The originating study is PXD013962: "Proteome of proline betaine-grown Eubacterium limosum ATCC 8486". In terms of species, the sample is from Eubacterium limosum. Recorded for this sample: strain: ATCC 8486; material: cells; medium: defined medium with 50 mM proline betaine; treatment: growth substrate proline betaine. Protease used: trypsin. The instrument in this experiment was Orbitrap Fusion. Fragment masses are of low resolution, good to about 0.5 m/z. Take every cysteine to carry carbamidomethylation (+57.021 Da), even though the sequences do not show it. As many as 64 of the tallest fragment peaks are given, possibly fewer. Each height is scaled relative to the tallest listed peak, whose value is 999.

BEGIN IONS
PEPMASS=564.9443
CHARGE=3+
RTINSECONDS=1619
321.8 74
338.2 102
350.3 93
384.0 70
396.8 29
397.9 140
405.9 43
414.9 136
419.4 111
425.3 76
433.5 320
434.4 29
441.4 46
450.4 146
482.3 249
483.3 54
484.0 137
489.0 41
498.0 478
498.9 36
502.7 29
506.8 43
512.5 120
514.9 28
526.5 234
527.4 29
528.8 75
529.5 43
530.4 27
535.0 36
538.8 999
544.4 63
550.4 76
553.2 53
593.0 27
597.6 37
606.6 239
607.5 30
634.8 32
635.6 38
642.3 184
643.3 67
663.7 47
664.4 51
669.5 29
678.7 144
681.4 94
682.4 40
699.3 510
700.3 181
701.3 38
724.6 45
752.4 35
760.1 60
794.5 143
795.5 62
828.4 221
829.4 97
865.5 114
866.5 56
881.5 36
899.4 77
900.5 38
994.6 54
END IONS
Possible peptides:
1) LHSIVMLAEGCGSYR, probability 99%
Mods: only the fixed ones
Formula: C72H117N21O22S2
Calculated mass: 1691.8123 Da
Bonds covered: 8 of 14
Source protein: ATP-dependent 6-phosphofructokinase (pfkA, A0AAC9QW46)
Protein positions: 213-227
Peaks accounted for: 338.2 [y2+ or b3+] | 350.3 [y6++] | 397.9 [b7++] | 414.9 [y7++] | 425.3 [y3+] | 433.5 [b8++] | 450.4 [y8++] | 482.3 [y4+] | 483.3 [y4+ isotope] | 498.0 [b9++] | 506.8 [y9++] | 526.5 [b10++] | 550.4 [b5+] | 606.6 [b11++] | 634.8 [b12++] | 642.3 [y5+] | 643.3 [y5+ isotope] | 678.7 [y12++ or b13++] | 681.4 [b6+] | 699.3 [y6+] | 700.3 [y6+ isotope] | 794.5 [b7+] | 795.5 [b7+ isotope] | 828.4 [y7+] | 829.4 [y7+ isotope] | 865.5 [b8+] | 866.5 [b8+ isotope] | 899.4 [y8+] | 900.5 [y8+ isotope] | 994.6 [b9+]